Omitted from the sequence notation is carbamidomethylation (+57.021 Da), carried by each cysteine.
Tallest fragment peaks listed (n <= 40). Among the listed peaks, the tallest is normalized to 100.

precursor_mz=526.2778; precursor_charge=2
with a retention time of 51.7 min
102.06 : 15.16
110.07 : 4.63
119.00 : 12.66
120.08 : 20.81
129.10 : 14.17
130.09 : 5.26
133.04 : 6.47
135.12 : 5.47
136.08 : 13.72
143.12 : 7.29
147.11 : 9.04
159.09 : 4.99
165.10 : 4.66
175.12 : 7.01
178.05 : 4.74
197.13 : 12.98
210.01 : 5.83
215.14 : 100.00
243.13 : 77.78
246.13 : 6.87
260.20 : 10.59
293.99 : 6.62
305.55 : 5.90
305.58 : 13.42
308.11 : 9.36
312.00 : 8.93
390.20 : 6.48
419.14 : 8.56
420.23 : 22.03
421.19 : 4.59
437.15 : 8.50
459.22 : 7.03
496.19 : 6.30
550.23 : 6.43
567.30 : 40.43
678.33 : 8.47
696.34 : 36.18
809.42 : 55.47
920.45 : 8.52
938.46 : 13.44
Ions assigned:
m/z 147.11: y1
m/z 260.20: y2
m/z 420.23: y3
m/z 567.30: y4
m/z 696.34: y5
m/z 809.42: y6
m/z 938.46: y7
m/z 243.13: b2
m/z 129.10: y1-H2O
m/z 130.09: y1-NH3
m/z 678.33: y5-H2O
m/z 920.45: y7-H2O
m/z 215.14: a2
m/z 308.11: FC internal
m/z 390.20: IEF internal
m/z 419.14: EFC-H2O internal
m/z 421.19: FCL internal
m/z 437.15: EFC internal
m/z 550.23: IEFC internal
m/z 102.06: imm. E
m/z 120.08: imm. F
m/z 133.04: imm. C(cam)
Sequence: LEIEFCLK [99%]
Mods: only the fixed ones; Formula: C48H78N10O14S; Calculated mass: 1050.5420 Da; Precursor error: -0.9 ppm; Matched intensity: 78%; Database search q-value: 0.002; From protein: Tumor necrosis factor receptor superfamily member 11B (Tnfrsf11b, O08712); Protein positions: 113-120; Observed mass: 1050.541 Da; Termini: one end was not made by the enzyme

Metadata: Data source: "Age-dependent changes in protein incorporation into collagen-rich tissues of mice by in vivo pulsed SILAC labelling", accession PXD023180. Source species: Mus musculus. Sample details: treatment: pulsed SILAC heavy lysine diet. Digested with trypsin. The fragmentation method was HCD.